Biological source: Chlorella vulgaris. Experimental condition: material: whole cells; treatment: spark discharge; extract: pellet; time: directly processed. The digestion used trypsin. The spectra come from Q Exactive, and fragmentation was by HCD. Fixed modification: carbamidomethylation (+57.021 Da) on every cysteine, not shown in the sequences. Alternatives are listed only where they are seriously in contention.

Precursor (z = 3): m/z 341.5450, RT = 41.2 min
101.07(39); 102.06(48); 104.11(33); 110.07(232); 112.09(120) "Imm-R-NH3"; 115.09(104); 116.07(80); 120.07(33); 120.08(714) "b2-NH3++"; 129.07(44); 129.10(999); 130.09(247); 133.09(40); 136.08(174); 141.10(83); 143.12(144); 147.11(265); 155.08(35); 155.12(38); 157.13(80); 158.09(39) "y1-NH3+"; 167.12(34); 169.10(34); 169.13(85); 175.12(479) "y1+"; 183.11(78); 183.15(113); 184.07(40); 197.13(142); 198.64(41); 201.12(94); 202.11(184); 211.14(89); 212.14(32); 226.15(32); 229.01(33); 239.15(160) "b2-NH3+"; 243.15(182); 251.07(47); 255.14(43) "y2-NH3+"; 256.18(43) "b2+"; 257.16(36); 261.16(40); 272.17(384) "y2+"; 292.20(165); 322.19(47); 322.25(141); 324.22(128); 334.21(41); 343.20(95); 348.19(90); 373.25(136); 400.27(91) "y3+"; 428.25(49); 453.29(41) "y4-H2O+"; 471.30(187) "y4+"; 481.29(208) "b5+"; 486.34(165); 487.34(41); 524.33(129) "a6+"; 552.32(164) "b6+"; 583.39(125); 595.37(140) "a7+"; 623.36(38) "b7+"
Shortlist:
  VRPAGAAKPR | near certain
Modifications: none
Chemical formula: C44H79N17O11
Precursor error: -1.3 ppm
Matched intensity: 36%
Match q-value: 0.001
Organism: Chlorella vulgaris
Precursor neutral mass: 1021.613 Da
Residues the ladder does not order: V1-R2, P3-G5